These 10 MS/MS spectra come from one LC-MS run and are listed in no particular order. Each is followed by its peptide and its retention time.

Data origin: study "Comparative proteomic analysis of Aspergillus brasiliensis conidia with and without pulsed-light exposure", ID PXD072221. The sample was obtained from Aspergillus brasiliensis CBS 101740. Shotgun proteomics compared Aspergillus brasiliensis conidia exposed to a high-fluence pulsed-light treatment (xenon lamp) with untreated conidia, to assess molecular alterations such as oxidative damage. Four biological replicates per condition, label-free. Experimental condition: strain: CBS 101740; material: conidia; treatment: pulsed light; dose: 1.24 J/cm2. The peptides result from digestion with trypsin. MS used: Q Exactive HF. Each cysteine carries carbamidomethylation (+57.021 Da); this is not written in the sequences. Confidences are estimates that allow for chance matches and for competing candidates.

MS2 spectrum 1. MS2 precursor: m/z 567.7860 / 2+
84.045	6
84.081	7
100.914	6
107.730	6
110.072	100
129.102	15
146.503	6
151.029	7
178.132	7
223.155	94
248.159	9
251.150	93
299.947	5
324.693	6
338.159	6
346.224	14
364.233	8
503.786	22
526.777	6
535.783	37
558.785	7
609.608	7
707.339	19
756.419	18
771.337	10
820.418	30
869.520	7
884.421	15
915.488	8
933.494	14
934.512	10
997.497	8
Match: HLITM[Oxidation]QM[Oxidation]TK [0.99]
Annotated peaks:
248.16 → y2 +TK
771.34 → y6
884.42 → y7 +I
997.50 → y8 +L
251.15 → b2 +HL
364.23 → b3 +I
129.10 → y1-H2O
707.34 → y6-CH4SO
820.42 → y7-CH4SO
346.22 → b3-H2O
223.16 → a2
535.78 → parent-CH4SO²⁺
558.79 → parent-H2O²⁺
84.05 → imm(Q-NH3)
84.08 → imm(K-NH3)
110.07 → imm(H)
RT (min): 6.9

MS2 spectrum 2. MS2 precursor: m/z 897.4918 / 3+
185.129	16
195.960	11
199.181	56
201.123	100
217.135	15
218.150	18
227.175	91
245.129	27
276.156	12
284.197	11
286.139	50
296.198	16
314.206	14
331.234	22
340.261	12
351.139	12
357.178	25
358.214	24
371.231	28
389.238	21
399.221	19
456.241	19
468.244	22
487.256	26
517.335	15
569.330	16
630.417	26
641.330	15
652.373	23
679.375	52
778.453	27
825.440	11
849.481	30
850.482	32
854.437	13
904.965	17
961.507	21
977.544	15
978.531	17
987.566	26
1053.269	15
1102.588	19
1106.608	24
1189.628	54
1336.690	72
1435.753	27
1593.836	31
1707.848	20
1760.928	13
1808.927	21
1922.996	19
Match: SILGDLAVLTNGTVFSDELDIKLEK [0.99]
Annotated peaks:
276.16 → y2 +EK
389.24 → y3 +L
517.34 → y4 +K
630.42 → y5 +I
987.57 → y8 +ELD
1102.59 → y9 +D
1189.63 → y10 +S
1336.69 → y11 +F
1435.75 → y12 +V
1593.84 → y14 +GT
1707.85 → y15 +N
854.44 → y15²⁺
1808.93 → y16 +T
904.97 → y16²⁺
961.51 → y17²⁺ +L
201.12 → b2 +SI
314.21 → b3 +L
371.23 → b4 +G
296.20 → b3-H2O
468.24 → b5-H2O
652.37 → b7-H2O
185.13 → int LA
199.18 → int IL-CO
227.18 → int IL
284.20 → int ILG
286.14 → int LGD
357.18 → int GDLA
399.22 → int ILGD
RT (min): 86.7

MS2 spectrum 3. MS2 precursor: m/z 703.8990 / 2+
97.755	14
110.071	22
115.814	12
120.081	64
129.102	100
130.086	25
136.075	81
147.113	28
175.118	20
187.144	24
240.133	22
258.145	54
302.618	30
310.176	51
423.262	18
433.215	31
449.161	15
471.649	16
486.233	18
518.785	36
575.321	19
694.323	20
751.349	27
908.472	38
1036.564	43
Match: GVTIKDALDAIYK [0.99]
Annotated peaks:
147.11 → y1 +K
310.18 → y2 +Y
423.26 → y3 +I
908.47 → y8
1036.56 → y9 +K
518.79 → y9²⁺
258.15 → b3 +GVT
130.09 → y1-NH3
240.13 → b3-H2O
129.10 → a2
136.08 → imm(Y)
RT (min): 65.6

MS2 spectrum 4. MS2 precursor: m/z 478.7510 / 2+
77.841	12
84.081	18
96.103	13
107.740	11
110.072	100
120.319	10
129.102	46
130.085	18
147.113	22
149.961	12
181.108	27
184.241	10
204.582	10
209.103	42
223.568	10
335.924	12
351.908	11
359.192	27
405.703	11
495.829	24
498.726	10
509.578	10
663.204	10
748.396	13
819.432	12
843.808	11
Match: HAFKNPDK [0.98]
Annotated peaks:
147.11 → y1 +K
359.19 → y3 +PD
748.40 → y6 +FKN
819.43 → y7 +A
209.10 → b2 +HA
129.10 → y1-H2O
130.09 → y1-NH3
181.11 → a2
84.08 → imm(K-NH3)
110.07 → imm(H)
RT (min): 3.4

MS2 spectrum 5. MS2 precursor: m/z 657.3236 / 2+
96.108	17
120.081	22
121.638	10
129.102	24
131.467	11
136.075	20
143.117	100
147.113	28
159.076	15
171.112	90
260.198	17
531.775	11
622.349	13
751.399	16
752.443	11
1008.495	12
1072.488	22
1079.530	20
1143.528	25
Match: AVASSM[Oxidation]ETNFLK [0.99]
Annotated peaks:
147.11 → y1 +K
260.20 → y2 +L
622.35 → y5 +TNF
751.40 → y6 +E
1072.49 → y9 +SSM[Oxidation]
1143.53 → y10 +A
171.11 → b2 +AV
129.10 → y1-H2O
1008.50 → y9-CH4SO
1079.53 → y10-CH4SO
143.12 → a2
159.08 → int AS
120.08 → imm(F)
RT (min): 33.7

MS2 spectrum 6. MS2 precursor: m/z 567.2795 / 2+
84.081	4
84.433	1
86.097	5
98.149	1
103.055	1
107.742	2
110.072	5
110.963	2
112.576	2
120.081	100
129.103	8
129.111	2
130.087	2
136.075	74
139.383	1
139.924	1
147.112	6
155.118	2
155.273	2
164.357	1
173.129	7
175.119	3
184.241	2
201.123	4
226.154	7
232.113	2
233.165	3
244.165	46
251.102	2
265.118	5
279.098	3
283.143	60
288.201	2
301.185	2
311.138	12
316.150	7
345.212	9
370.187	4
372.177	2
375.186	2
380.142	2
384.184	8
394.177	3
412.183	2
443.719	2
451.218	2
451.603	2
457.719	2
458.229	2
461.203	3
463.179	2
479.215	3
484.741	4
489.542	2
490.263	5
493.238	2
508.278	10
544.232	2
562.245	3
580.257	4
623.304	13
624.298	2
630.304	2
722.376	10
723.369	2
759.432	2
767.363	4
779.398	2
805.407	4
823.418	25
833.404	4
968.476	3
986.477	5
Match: FYTVDYTPK [0.99]
Annotated peaks:
147.11 → y1 +K
244.17 → y2 +P
345.21 → y3 +T
508.28 → y4 +Y
623.30 → y5 +D
722.38 → y6 +V
823.42 → y7 +T
986.48 → y8 +Y
311.14 → b2 +FY
412.18 → b3 +T
129.10 → y1-H2O
130.09 → y1-NH3
226.15 → y2-H2O
490.26 → y4-H2O
805.41 → y7-H2O
968.48 → y8-H2O
484.74 → y8-H2O²⁺
394.18 → b3-H2O
493.24 → b4-H2O
283.14 → a2
173.13 → int TV-CO
201.12 → int TV
251.10 → int DY-CO
265.12 → int YT
279.10 → int DY
316.15 → int TVD
380.14 → int DYT
479.22 → int YTVD
84.08 → imm(K-NH3)
120.08 → imm(F)
136.08 → imm(Y)
RT (min): 41.8

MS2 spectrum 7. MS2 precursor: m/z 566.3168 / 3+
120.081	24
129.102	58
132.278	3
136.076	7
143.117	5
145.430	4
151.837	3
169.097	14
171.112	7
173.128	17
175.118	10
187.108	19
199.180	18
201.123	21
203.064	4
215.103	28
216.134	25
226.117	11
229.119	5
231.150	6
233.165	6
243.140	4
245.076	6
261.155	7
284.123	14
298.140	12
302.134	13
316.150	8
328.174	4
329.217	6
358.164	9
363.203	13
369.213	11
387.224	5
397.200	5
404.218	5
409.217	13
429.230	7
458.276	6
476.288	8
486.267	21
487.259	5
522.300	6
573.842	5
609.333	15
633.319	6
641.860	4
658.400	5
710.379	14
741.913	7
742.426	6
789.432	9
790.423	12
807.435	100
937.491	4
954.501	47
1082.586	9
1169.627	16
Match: VDSLLSKFPTSLYAR [0.99]
Annotated peaks:
175.12 → y1 +R
409.22 → y3 +YA
522.30 → y4 +L
609.33 → y5 +S
710.38 → y6 +T
807.44 → y7 +P
404.22 → y7²⁺
954.50 → y8 +F
1082.59 → y9 +K
1169.63 → y10 +S
641.86 → y11²⁺ +L
741.91 → y13²⁺ +SL
215.10 → b2 +VD
302.13 → b3 +S
789.43 → y7-H2O
284.12 → b3-H2O
187.11 → a2
173.13 → int SL-CO
201.12 → int SL
203.06 → int DS
216.13 → int SK
298.14 → int DSL-H2O
316.15 → int DSL
329.22 → int LSK
363.20 → int SKF
429.23 → int DSLL
476.29 → int LSKF
633.32 → int PTSLYA
120.08 → imm(F)
136.08 → imm(Y)
RT (min): 65.8

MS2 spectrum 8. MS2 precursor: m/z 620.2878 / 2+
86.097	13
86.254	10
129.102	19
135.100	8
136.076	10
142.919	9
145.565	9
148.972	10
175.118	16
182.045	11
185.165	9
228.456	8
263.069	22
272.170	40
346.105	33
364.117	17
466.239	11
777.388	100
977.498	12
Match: DM[Oxidation]TVPVDYQR [0.99]
Annotated peaks:
175.12 → y1 +R
466.24 → y3 +YQ
777.39 → y6 +PVD
977.50 → y8 +TV
263.07 → b2 +DM[Oxidation]
364.12 → b3 +T
346.11 → b3-H2O
136.08 → imm(Y)
RT (min): 31.6

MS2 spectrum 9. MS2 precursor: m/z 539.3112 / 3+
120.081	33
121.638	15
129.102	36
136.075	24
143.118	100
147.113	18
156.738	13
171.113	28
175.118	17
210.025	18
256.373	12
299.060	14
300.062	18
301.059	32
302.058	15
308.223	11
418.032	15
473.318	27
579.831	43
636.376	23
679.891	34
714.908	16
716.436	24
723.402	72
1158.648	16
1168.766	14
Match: GLSSISNQIKDLGKR [0.99]
Annotated peaks:
175.12 → y1 +R
473.32 → y4 +LGK
716.44 → y6 +KD
1158.65 → y10
579.83 → y10²⁺
636.38 → y11²⁺ +I
679.89 → y12²⁺ +S
723.40 → y13²⁺ +S
171.11 → b2 +GL
143.12 → a2
RT (min): 37.7

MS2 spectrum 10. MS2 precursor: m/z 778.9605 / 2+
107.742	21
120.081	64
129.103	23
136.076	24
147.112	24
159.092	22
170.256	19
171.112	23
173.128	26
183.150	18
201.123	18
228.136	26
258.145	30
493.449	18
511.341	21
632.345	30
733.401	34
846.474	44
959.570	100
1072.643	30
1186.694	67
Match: VASLNILLTATVWR [0.99]
Annotated peaks:
632.35 → y5
733.40 → y6 +T
846.47 → y7 +L
959.57 → y8 +L
1072.64 → y9 +I
1186.69 → y10 +N
171.11 → b2 +VA
258.15 → b3 +S
173.13 → int SL-CO
201.12 → int SL
228.14 → int LN
159.09 → imm(W)
RT (min): 83.7